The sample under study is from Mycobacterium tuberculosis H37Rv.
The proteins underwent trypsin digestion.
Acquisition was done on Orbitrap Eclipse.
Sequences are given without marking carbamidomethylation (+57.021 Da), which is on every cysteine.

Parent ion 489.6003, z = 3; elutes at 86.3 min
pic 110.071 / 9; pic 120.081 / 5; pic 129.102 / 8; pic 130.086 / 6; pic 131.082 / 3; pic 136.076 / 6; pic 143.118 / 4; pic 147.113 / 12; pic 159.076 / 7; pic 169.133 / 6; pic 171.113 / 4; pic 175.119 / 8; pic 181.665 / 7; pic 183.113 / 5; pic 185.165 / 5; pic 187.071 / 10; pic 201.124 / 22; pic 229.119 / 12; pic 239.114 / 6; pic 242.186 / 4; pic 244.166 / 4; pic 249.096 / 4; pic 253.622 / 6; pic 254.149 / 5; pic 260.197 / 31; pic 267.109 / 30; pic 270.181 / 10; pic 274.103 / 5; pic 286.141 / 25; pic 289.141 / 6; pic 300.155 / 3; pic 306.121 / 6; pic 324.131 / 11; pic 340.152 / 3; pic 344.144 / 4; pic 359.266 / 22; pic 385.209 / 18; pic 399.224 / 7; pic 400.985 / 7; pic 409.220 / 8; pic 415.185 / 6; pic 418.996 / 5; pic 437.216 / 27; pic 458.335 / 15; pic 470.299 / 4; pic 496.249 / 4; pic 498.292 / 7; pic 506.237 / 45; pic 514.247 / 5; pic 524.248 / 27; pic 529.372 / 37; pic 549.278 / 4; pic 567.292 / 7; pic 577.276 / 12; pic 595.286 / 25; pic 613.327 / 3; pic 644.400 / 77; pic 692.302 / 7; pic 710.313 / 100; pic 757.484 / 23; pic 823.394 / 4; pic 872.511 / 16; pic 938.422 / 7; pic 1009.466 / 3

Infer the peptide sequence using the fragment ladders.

Precursor at m/z 489.6003 and 3+, hence neutral mass 1465.779 Da.

From the C-terminus, the y series, with water plus one proton (19.018) as its origin:
y1 147.113: +128.095 = K
y2 260.197: +113.084 = L/I
y3 359.266: +99.069 = V
y4 458.335: +99.069 = V
y5 529.372: +71.037 = A
y6 644.400: +115.028 = D
y7 757.484: +113.084 = L/I
y8 872.511: +115.027 = D
Step from the last y ion to MH+: 594.28 = residues not identified by this step

We read the b series from the N-terminus, starting from a proton (1.007):
b2 267.109: +266.102 = possibly E + H
b3 324.131: +57.022 = G
b4 437.216: +113.085 = L/I
b5 524.248: +87.032 = S
b6 595.286: +71.038 = A
b7 710.313: +115.027 = D
b8 823.394: +113.081 = L/I
b9 938.422: +115.028 = D
b10 1009.466: +71.044 = A

So far the sequence reads [266.102 Da]GLSADLDAVVLK, with masses in place of the unread parts. Leu and Ile weigh the same, so both are written L.

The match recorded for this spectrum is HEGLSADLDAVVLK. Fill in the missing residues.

HE accounts for the 266.102 gap (calc. 266.102).
The peptide's calculated mass is 1465.778 Da.

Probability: 99%
Peak identities: b7 (710.313), y6 (644.400), b5-H2O (506.237), y5 (529.372), y2 (260.197), b2 (267.109), b4 (437.216), b5 (524.248), int. DAV (286.141), b6 (595.286), y7 (757.484), y3 (359.266), int. LS (201.124), int. DAVV (385.209), y8 (872.511), y4 (458.335), y1 (147.113), b6-H2O (577.276), int. DL (229.119), b3 (324.131), int. EG (187.071), int. AVV (270.181), Imm-H (110.071), y1-H2O (129.102), a4 (409.220), b7-H2O (692.302), a6 (567.292), b9 (938.422), int. SA (159.076), int. LDAV (399.224), y1-NH3 (130.086), b6-H2O(2+) (289.141), b5-H2O(2+) (253.622), int. ADLD (415.185), b3-H2O (306.121), a2 (239.114), int. LS-H2O (183.113), int. SAD (274.103), int. GL-CO (143.118), y2-H2O (242.186), a5 (496.249), int. DLD (344.144), b8 (823.394), b2-H2O (249.096), int. GL (171.113), int. EGL (300.155), b10 (1009.466), int. SA-CO (131.082)